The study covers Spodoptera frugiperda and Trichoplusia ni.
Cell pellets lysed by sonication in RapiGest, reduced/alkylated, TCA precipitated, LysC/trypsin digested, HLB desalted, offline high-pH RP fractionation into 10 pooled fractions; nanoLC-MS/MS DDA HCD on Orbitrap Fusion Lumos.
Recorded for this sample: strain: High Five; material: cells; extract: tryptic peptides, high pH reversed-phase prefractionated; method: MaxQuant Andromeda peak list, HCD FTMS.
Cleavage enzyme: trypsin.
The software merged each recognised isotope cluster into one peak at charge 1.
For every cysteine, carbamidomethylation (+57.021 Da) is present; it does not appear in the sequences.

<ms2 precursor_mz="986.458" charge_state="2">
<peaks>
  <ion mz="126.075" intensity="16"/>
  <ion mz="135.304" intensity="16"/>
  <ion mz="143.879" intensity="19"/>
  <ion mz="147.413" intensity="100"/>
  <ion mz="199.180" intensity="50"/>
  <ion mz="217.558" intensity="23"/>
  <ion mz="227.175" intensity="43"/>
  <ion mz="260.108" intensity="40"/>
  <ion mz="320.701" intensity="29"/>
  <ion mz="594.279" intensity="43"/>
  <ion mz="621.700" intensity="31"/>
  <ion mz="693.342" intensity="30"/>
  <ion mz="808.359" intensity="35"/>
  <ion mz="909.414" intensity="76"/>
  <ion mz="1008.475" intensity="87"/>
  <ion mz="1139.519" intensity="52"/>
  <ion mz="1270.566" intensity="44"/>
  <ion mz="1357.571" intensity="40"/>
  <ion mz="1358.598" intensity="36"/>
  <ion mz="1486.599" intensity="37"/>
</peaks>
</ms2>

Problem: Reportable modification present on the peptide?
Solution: The answer is no.

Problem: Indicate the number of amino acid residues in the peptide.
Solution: Number of residues: 18.

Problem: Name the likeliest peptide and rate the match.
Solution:
  LLMQESMMVTDVSSGSEK | 0.99

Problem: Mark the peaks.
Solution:
  1008.48 y10
  909.41 y9
  1139.52 y11
  199.18 a2
  1270.57 y12
  594.28 y6
  227.18 b2
  260.11 internal-MQ
  1357.57 y13
  808.36 y8
  693.34 y7

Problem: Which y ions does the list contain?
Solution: y6, y7, y8, y9, y10, y11, y12 and y13.

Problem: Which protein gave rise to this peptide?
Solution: Triple functional domain protein isoform X1 (LOC113504138, A0A7E5WN24, Trichoplusia ni), residues 2087 to 2104.